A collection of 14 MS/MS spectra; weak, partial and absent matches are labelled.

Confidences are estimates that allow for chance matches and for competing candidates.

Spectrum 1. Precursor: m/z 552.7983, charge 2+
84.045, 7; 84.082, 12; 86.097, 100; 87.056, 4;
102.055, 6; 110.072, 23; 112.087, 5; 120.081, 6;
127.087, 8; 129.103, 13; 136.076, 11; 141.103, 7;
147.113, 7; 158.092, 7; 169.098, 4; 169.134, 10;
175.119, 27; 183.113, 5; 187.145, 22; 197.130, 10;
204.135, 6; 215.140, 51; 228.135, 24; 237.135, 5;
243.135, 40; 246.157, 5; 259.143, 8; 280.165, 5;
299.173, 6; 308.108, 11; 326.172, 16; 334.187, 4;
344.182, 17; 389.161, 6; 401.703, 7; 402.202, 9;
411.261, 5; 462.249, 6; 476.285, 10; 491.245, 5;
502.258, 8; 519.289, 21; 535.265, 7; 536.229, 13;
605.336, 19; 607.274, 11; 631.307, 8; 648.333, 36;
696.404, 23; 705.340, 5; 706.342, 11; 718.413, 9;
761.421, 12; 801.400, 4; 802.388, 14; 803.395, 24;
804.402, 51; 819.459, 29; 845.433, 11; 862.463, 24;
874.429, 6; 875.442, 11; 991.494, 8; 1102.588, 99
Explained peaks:
147.113 → y1 +K
204.135 → y2 +G
519.289 → y5 +GSK[+43.0058]
648.333 → y6 +E
761.421 → y7 +L
862.463 → y8 +T
243.135 → b2 +LE
344.182 → b3 +T
129.103 → y1-18
502.258 → y5-17
631.307 → y6-17
845.433 → y8-17
326.172 → b3-18
215.140 → a2
84.045 → E-18 immonium
84.082 → K-17 immonium
86.097 → L/I immonium
102.055 → E immonium
Proposed sequence: LETLEGSK[+43.0058]GK
Assignment confidence: 45%
Alternatives: LETIEGSK[+43.0058]GK (45%)

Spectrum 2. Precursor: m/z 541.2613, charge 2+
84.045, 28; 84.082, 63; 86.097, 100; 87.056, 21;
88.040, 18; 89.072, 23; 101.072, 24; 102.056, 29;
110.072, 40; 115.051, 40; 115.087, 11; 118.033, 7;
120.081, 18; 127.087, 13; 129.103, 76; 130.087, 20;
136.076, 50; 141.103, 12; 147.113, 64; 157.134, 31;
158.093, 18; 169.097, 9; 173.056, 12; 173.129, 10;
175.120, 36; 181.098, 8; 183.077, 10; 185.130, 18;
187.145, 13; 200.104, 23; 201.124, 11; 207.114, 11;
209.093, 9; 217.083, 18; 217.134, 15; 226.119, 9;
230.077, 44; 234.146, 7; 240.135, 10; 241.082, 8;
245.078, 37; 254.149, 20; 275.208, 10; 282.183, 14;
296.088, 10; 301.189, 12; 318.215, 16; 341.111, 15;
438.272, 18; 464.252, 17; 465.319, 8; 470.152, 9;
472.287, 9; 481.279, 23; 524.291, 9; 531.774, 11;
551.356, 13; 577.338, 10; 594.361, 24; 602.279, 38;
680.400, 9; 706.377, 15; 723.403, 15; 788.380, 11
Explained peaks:
147.113 → y1 +K
318.215 → y2 +K[+43.0058]
481.279 → y3 +Y
594.361 → y4 +L
723.403 → y5 +E
115.051 → b2 +GG
230.077 → b3 +D
129.103 → y1-18
130.087 → y1-17
301.189 → y2-17
464.252 → y3-17
577.338 → y4-17
706.377 → y5-17
341.111 → b4-18
470.152 → b5-18
87.056 → a2
84.045 → E-18 immonium
84.082 → K-17 immonium
86.097 → L/I immonium
88.040 → D immonium
102.056 → E immonium
136.076 → Y immonium
Proposed sequence: GGDEELYK[+43.0058]K
Assignment confidence: 90%
Monoisotopic mass: 1080.5088 Da | Precursor mass error: -0.7 ppm | Backbone bonds with an ion: 7 of 8 | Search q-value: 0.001

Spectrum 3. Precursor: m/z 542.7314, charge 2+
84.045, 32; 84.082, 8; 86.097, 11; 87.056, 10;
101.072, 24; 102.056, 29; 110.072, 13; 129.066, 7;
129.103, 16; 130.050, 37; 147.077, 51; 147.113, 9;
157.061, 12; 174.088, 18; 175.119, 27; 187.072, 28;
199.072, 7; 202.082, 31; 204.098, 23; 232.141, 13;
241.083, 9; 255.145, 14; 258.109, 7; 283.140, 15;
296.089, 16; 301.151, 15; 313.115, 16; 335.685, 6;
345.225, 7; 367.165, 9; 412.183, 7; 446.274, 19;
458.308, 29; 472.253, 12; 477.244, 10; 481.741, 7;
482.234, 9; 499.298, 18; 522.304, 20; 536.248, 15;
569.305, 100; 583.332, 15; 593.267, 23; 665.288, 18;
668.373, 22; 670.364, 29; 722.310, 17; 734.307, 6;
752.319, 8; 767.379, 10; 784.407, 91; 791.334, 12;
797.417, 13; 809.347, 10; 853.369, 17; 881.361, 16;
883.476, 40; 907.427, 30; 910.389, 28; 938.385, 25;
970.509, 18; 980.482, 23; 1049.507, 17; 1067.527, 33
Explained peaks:
147.077 → y1 +Q
593.267 → b4
722.310 → b5 +E
809.347 → b6 +S
938.385 → b7 +E
129.066 → y1-18
130.050 → y1-17
258.109 → y2-18
791.334 → b6-18
910.389 → a7
84.045 → E-18 immonium
101.072 → Q immonium
102.056 → E immonium
Proposed sequence: RYTD[+57.0215]ESEQ
Assignment confidence: 30%
Alternatives: RYTDE[+57.0215]SEQ (5%); something unlisted (65%)

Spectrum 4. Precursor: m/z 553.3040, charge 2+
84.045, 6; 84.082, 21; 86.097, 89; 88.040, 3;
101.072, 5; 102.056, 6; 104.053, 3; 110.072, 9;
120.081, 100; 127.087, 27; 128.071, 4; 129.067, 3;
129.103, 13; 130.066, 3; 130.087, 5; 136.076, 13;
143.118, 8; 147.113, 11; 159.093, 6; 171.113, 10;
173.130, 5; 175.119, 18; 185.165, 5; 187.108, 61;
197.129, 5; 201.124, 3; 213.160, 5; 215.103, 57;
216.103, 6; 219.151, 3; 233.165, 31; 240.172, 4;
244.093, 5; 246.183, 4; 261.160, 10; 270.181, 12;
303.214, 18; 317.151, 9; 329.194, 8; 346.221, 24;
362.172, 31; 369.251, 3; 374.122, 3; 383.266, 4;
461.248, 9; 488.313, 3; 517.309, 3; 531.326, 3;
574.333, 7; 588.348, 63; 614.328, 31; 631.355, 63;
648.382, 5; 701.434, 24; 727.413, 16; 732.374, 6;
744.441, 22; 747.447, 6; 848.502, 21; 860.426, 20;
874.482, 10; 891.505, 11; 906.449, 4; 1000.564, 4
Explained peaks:
175.119 → y1 +R
346.221 → y2 +K[+43.0058]
461.248 → y3 +D
574.333 → y4 +L
631.355 → y5 +G
744.441 → y6 +L
891.505 → y7 +F
215.103 → b2 +DV
362.172 → b3 +F
329.194 → y2-17
614.328 → y5-17
727.413 → y6-17
874.482 → y7-17
88.040 → a1
187.108 → a2
143.118 → internal LG-28
171.113 → internal LG
233.165 → internal FL-28
261.160 → internal FL
86.097 → L/I immonium
120.081 → F immonium
Proposed sequence: DVFLGLDK[+43.0058]R
Assignment confidence: 90%
Monoisotopic mass: 1104.5928 Da | Precursor mass error: +0.6 ppm | Backbone bonds with an ion: 7 of 8 | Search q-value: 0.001 | From protein: Alanine--tRNA ligase (alaS, A0A7H8UDQ4) | Protein positions: 49-57

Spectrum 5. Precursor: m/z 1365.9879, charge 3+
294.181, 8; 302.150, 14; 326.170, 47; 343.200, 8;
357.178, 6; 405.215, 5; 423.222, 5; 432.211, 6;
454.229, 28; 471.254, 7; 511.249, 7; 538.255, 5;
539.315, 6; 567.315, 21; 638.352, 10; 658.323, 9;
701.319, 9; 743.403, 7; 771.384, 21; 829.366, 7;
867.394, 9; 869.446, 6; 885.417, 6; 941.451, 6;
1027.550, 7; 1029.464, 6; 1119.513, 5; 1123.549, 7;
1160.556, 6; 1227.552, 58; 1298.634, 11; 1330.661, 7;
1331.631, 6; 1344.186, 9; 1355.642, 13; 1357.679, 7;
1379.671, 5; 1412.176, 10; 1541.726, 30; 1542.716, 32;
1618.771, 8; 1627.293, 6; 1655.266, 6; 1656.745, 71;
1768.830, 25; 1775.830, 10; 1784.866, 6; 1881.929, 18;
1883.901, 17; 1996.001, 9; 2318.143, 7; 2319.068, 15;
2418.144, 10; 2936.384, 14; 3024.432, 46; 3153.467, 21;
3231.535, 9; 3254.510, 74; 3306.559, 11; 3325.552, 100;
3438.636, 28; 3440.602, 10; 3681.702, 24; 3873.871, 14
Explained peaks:
294.181 → y2 +FK
423.222 → y3 +E
538.255 → y4 +D
701.319 → y5 +Y
829.366 → y6 +Q
1029.464 → y8 +Q[+0.9840]A
1227.552 → y10 +PT
1355.642 → y11 +K
1541.726 → y13 +GE
1768.830 → y15 +LN
1881.929 → y16 +L
941.451 → y16(2+)
2318.143 → y19 +C[+57.0215]YI
2936.384 → y24
1627.293 → y27(2+) +TES
302.150 → b3 +GFP
658.323 → b6 +IDQ
405.215 → y3-18
1618.771 → y27-17(2+)
3306.559 → y28-18
3873.871 → y33-17
326.170 → internal PID
357.178 → internal IDQ
454.229 → internal PIDQ
567.315 → internal PIDQL
638.352 → internal PIDQLA
1542.716 → y13 M+1
Proposed sequence: GFPIDQLATESNYLEVC[+57.0215]YILLNGEKPTQ[+0.9840]AQYDEFK selected as M+1
Assignment confidence: 50%
Alternatives: GFPIDQLATESNYLEVC[+57.0215]YILLNGEKPTQAEYDEFK selected as M+1 (35%); something unlisted (15%)

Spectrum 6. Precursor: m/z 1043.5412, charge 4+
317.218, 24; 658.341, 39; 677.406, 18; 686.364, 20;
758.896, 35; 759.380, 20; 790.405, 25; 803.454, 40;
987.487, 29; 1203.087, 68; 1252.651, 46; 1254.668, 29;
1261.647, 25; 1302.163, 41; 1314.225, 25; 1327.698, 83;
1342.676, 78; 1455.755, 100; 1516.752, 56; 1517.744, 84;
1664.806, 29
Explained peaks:
317.218 → y3 +GIK
803.454 → y7
1261.647 → y11
1516.752 → y14 +PSA
758.896 → y14(2+)
658.341 → y18(3+)
686.364 → b7
1342.676 → b13
1455.755 → b14 +L
1327.698 → b26(2+)
1517.744 → y14 M+1
Proposed sequence: ALEMAGIDKDQIGLIVVATTSATHAFPSAAC[+57.0215]QVQNMLGIK selected as M+1
Assignment confidence: 25%
Alternatives: AIEMAGIDKDQIGLIVVATTSATHAFPSAAC[+57.0215]QVQNMLGIK selected as M+1 (25%); something unlisted (50%)

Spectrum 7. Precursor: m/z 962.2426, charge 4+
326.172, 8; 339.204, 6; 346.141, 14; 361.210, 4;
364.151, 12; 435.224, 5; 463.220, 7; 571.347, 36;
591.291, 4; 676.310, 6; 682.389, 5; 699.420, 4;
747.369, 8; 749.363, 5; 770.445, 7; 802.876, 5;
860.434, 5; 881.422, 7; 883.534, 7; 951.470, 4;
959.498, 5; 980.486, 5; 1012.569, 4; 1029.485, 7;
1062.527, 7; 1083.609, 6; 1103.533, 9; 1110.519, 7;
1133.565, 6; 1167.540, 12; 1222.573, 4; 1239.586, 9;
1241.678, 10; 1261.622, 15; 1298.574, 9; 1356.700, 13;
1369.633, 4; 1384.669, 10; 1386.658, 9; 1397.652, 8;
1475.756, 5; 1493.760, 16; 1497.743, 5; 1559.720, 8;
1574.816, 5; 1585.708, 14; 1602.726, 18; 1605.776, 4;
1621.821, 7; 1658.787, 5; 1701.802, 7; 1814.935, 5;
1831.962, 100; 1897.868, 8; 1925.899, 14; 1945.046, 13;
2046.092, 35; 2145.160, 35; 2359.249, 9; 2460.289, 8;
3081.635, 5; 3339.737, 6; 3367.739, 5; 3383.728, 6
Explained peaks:
361.210 → y3 +DVK
571.347 → y5 +PL
770.445 → y7 +AQ
883.534 → y8 +L
1012.569 → y9 +E
1083.609 → y10 +A
1241.678 → y12 +SA
1356.700 → y13 +D
1493.760 → y14 +H
1621.821 → y15 +Q
1831.962 → y17 +PI
1945.046 → y18 +L
2046.092 → y19 +T
2145.160 → y20 +V
2359.249 → y22 +DV
2460.289 → y23 +T
3383.728 → y31
364.151 → b3 +FSE
463.220 → b4 +V
1029.485 → b9
1386.658 → b12 +GK[+43.0058]E
1602.726 → b14 +TD
1701.802 → b15 +V
951.470 → b17(2+) +VT
1475.756 → y14-18
1814.935 → y17-17
346.141 → b3-18
1239.586 → b11-18
1369.633 → b12-17
1585.708 → b14-17
435.224 → a4
326.172 → internal PLD
339.204 → internal PIQ
591.291 → internal PIQHD
Proposed sequence: FSEVC[+57.0215]VGHLGK[+43.0058]ETDVVTLPIQHDSAAELAQPLDVK
Assignment confidence: 90%
Monoisotopic mass: 3844.9306 Da | Precursor mass error: +2.8 ppm | Backbone bonds with an ion: 20 of 34 | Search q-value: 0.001

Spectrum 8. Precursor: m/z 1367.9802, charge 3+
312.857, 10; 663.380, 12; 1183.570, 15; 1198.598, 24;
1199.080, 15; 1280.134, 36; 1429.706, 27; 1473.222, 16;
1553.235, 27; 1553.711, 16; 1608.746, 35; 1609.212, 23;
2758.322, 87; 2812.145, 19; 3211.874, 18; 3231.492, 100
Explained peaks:
1198.598 → y20(2+)
1280.134 → y21(2+) +Y
1429.706 → y24(2+) +VAE
1473.222 → y25(2+) +S
1553.235 → y26(2+) +C[+57.0215]
Proposed sequence: IEDGINQVQC[+57.0215]SVAEYPEAITYLLEQ[+0.9840]YDRVEAEEAR
Assignment confidence: 45%
Alternatives: something unlisted (55%)

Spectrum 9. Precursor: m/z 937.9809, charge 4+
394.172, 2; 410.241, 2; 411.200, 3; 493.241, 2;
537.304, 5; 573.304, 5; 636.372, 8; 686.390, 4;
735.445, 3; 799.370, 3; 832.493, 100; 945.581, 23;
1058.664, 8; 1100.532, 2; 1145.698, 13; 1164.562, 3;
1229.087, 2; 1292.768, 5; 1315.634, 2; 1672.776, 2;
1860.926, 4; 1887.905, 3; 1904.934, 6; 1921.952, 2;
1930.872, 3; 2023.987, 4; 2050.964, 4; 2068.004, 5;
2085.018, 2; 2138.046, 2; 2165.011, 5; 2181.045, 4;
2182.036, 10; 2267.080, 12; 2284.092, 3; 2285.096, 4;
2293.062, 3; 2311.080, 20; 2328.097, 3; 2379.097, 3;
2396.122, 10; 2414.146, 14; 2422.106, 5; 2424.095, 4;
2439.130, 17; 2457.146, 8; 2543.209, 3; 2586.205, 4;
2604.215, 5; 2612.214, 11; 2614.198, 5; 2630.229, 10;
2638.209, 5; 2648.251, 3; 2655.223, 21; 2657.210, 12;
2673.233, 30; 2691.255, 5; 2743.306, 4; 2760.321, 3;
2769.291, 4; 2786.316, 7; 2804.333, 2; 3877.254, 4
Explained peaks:
537.304 → y4
636.372 → y5 +V
735.445 → y6 +V
832.493 → y7 +P
945.581 → y8 +L
1058.664 → y9 +L
1145.698 → y10 +S
1292.768 → y11 +F
1921.952 → b18
2085.018 → b19 +Y
2328.097 → b21 +NE
1164.562 → b21(2+)
2457.146 → b22 +E
1229.087 → b22(2+)
2604.215 → b23 +F
2691.255 → b24 +S
2804.333 → b25 +L
411.200 → b4-17
1904.934 → b18-17
2068.004 → b19-17
2181.045 → b20-18
2182.036 → b20-17
2311.080 → b21-17
2439.130 → b22-18
2586.205 → b23-18
2673.233 → b24-18
2786.316 → b25-18
410.241 → internal PVVN
573.304 → internal PVVNY
686.390 → internal PVVNYL
Proposed sequence: QGAK[+43.0058]VMVTSHLGRPTEGEYNEEFSLLPVVNYLK
Assignment confidence: 15%
Alternatives: [+43.0058]-QGAKVMVTSHLGRPTEGEYNEEFSLLPVVNYLK (10%); something unlisted (75%)

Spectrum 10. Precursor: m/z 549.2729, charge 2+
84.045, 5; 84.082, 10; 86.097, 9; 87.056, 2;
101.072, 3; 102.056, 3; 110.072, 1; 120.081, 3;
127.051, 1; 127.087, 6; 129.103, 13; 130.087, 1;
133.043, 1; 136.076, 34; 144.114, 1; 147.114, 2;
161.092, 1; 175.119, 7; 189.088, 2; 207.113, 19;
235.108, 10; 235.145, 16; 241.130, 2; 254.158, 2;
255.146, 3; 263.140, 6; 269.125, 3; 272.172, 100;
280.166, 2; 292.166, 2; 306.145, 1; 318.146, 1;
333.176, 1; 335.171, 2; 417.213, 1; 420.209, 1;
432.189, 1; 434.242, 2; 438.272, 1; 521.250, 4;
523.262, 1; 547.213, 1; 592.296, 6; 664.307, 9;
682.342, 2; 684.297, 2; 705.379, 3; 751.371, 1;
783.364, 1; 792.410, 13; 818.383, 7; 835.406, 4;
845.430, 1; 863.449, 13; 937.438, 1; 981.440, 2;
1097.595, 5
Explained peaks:
175.119 → y1 +R
272.172 → y2 +P
664.307 → y5 +NYD
835.406 → y6 +K[+43.0058]
263.140 → b2 +VY
434.242 → b3 +K[+43.0058]
255.146 → y2-17
818.383 → y6-17
981.440 → y7-17
417.213 → b3-17
235.145 → a2
335.171 → internal YK[+43.0058]
87.056 → N immonium
136.076 → Y immonium
Proposed sequence: VYK[+43.0058]NYDPR
Assignment confidence: 70%
Alternatives: AYASLATSADK (10%); something unlisted (20%)

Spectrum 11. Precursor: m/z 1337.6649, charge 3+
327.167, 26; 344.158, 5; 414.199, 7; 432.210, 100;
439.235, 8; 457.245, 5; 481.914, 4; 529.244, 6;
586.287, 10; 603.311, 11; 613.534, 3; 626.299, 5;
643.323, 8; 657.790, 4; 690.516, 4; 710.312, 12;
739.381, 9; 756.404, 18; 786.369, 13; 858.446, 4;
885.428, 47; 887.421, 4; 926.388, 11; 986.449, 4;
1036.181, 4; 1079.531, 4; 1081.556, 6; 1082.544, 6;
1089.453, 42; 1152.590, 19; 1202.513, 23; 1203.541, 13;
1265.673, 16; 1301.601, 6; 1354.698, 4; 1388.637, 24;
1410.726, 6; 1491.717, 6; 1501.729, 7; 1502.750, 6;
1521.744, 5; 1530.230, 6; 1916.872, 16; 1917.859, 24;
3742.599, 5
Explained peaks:
710.312 → y6
926.388 → y8 +TD
1089.453 → y9 +Y
1301.601 → y11 +VI
1388.637 → y12 +S
1501.729 → y13 +L
1916.872 → y17
786.369 → b7
885.428 → b8 +V
1081.556 → b10 +PV
1152.590 → b11 +A
1265.673 → b12 +I
327.167 → b6-18(2+)
529.244 → internal PC[+57.0215]SAL
1917.859 → y17 M+1
Proposed sequence: ALAHFMDVPVAIAPTIASTDAPC[+57.0215]SALSVIYTDSGEFDR selected as M+2
Assignment confidence: 90%
Monoisotopic mass: 4007.9285 Da | Backbone bonds with an ion: 12 of 37

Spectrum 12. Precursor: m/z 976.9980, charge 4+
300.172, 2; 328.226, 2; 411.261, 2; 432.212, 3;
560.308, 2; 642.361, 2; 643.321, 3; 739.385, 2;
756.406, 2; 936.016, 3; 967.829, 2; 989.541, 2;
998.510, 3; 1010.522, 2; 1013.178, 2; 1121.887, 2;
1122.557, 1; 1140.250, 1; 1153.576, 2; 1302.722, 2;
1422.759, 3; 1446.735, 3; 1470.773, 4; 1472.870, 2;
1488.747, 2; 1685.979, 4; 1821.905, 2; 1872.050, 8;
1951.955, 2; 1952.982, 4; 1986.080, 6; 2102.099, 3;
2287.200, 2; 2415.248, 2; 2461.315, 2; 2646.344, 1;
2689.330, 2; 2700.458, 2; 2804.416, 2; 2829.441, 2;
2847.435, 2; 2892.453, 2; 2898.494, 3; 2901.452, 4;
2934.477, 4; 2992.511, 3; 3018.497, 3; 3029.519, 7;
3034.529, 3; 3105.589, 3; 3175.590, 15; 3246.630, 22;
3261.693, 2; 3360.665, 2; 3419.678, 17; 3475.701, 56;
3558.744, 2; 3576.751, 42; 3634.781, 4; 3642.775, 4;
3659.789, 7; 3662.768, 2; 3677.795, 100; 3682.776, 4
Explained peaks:
989.541 → y9
1472.870 → y13
1685.979 → y15 +NV
1986.080 → y18 +DAN
3175.590 → y27
3246.630 → y28 +A
3475.701 → y31 +GGD
3576.751 → y32 +T
3677.795 → y33 +T
328.226 → b3 +LIT
3558.744 → y32-18
3659.789 → y33-18
411.261 → b4-18
Proposed sequence: LITTGGDAFEAEREQWNDANNVLTLRPGVVIGYER selected as M+1
Assignment confidence: 45%
Alternatives: LITTGGDAFEAEREQWNDANNVLTIRPGVVIGYER selected as M+1 (45%)

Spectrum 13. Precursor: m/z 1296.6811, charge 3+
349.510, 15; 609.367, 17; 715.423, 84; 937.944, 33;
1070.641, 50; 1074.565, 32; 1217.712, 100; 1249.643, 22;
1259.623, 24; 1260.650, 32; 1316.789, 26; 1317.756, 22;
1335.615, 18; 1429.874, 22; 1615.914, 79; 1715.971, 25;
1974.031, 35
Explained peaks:
715.423 → y6
1070.641 → y10
1217.712 → y11 +F
609.367 → y11(2+)
1316.789 → y12 +V
1429.874 → y13 +I
1615.914 → y15 +AD
1074.565 → b10
1259.623 → b12 +NA
937.944 → b18(2+)
Proposed sequence: VAALRDEYGVNAAESAQEVAQVADIVFGAVKPNIMIK selected as M+1
Assignment confidence: 75%
Alternatives: VAALRDEYGVNAAESAQEVAQ[+0.9840]VADIVFGAVKPNIMIK (10%); something unlisted (15%)

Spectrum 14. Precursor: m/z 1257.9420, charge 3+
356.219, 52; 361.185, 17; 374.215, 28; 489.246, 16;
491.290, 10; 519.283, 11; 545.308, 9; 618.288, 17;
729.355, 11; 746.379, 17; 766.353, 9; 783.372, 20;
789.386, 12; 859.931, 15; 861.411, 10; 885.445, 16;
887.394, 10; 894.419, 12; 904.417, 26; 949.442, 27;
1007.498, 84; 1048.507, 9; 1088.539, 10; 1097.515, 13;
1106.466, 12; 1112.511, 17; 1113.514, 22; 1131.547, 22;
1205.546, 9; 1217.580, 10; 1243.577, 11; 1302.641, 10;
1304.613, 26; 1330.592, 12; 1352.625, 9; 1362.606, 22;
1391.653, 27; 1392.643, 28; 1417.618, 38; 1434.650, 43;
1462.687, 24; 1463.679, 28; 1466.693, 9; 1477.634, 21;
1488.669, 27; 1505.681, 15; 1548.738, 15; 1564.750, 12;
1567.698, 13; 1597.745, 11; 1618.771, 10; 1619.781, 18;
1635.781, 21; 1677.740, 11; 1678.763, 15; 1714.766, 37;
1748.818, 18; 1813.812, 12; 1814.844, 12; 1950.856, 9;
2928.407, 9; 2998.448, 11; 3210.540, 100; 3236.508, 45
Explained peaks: none made
Proposed sequence: not identified

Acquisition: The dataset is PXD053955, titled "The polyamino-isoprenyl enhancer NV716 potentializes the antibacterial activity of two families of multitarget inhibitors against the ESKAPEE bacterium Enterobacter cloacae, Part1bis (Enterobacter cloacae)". Source species: Enterobacter cloacae. For digestion, trypsin was used. MS instrument: Q Exactive Plus. Multiply charged fragments may be listed at their singly charged m/z, since the data were charge-deconvoluted.